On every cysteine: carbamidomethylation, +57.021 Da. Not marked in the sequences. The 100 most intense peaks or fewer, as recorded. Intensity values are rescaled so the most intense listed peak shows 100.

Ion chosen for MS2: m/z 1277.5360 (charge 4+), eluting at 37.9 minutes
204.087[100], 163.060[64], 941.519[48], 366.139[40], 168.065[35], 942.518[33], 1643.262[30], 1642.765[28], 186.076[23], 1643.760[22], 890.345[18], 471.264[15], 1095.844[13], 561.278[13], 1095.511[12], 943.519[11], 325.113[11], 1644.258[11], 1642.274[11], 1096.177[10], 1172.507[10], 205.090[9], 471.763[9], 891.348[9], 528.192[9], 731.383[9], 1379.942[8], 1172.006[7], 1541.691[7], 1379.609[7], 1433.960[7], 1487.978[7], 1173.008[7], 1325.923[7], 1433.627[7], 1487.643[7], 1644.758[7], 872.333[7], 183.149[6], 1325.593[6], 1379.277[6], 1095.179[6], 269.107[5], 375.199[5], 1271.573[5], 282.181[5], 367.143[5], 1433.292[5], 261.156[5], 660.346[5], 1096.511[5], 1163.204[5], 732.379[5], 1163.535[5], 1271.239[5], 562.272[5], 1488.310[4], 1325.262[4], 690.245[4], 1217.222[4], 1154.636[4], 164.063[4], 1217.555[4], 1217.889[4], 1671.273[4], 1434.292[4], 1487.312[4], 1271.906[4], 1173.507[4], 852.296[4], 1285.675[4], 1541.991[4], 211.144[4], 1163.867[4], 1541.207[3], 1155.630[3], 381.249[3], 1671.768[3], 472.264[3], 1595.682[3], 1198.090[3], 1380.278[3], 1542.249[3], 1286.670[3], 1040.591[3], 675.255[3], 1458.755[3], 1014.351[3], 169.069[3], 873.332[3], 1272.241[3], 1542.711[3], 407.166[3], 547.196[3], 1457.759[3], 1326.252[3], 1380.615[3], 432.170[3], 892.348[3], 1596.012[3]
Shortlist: {"MHYDQSQPPYYN(+2026.69)VTAMNVPIAVWNGGK": "high, 90%"}
Molecular formula: C215H328N38O100S2
Calculated mass: 5106.1190 Da
Error: -0.8 ppm
Explained intensity: 65%
Cleavages seen: 15 of 26
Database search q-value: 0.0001
Stretches of unproven order: M1-H2, S6-Q7, P8-V13, T14-A15, P19-I20, G25-K27
Peak labels: [(261.156, "y3"), (375.199, "y4"), (561.278, "y5"), (660.346, "y6"), (731.383, "y7"), (941.519, "y9"), (471.264, "y9²⁺"), (1040.591, "y10"), (1154.636, "y11"), (1285.675, "y12"), (1457.759, "y14"), (269.107, "b2"), (432.170, "b3"), (547.196, "b4"), (675.255, "b5"), (890.345, "b7"), (872.333, "b7-H2O"), (168.065, "oxonium HexNAc-2H2O"), (186.076, "oxonium HexNAc-H2O"), (204.087, "oxonium HexNAc"), (366.139, "oxonium HexHexNAc"), (528.192, "oxonium Hex2HexNAc"), (1095.179, "Y1³⁺"), (1642.274, "Y1²⁺"), (183.149, "int(PI-CO)"), (211.144, "int(PI)"), (282.181, "int(PIA)"), (381.249, "int(VPIA)"), (169.069, "oxonium HexNAc-2H2O isotope"), (205.090, "oxonium HexNAc isotope"), (367.143, "oxonium HexHexNAc isotope"), (471.763, "y9²⁺ isotope"), (472.264, "y9²⁺ 2nd isotope"), (873.332, "b7-H2O isotope"), (891.348, "b7 isotope"), (892.348, "b7 2nd isotope"), (942.518, "y9 isotope"), (943.519, "y9 2nd isotope"), (1095.511, "Y1³⁺ isotope"), (1095.844, "Y1³⁺ 2nd isotope"), (1096.177, "Y1³⁺ 3rd isotope"), (1155.630, "y11 isotope"), (1286.670, "y12 isotope"), (1458.755, "y14 isotope"), (1642.765, "Y1²⁺ isotope"), (1643.262, "Y1²⁺ 2nd isotope"), (1643.760, "Y1²⁺ 3rd isotope")]

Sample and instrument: Proteolysis: trypsin. Fragment ions were generated by HCD.